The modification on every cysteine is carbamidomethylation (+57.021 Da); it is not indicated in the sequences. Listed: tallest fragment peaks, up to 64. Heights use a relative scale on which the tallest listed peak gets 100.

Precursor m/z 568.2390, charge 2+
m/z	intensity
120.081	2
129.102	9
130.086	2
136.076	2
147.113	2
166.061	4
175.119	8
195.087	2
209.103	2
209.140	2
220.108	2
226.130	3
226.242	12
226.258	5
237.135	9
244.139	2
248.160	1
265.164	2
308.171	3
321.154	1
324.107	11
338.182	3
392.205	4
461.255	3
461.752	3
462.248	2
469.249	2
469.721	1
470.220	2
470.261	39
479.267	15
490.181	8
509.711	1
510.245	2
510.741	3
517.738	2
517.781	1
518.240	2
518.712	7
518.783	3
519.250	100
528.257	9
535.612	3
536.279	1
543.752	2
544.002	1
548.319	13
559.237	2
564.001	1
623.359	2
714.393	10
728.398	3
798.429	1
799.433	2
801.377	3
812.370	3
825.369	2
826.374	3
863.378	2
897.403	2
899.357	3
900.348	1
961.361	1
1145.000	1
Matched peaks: imm. Y at 136.076 | y1 at 175.119 | b2-H3PO4 at 226.130 | y2-NH3 at 321.154 | b2 at 324.107 | y2 at 338.182 | p-H3PO4++ at 519.250 | y4 at 548.319 | p-H2O++ at 559.237 | y6-H3PO4 at 714.393 | y6 at 812.370 | b7-H3PO4 at 863.378 | b7 at 961.361
Sequence: RS[Phospho]PS[Phospho]PLYR [probable]; S[Phospho]RPS[Phospho]PLYR [unlikely]
PTMs: phosphorylation on S2 and phosphorylation on S4 | Calculated monoisotopic mass: 1134.4624 Da | Mass error: +0.9 ppm | Intensity explained: 44% | Bonds covered: 4 of 7 | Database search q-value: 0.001 | Stretches of unproven order: R1-S2, P3-S4, P5-L6

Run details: Sample organism: Arabidopsis thaliana. Proteins were digested with trypsin. The instrument was Q Exactive, and the fragmentation method was HCD.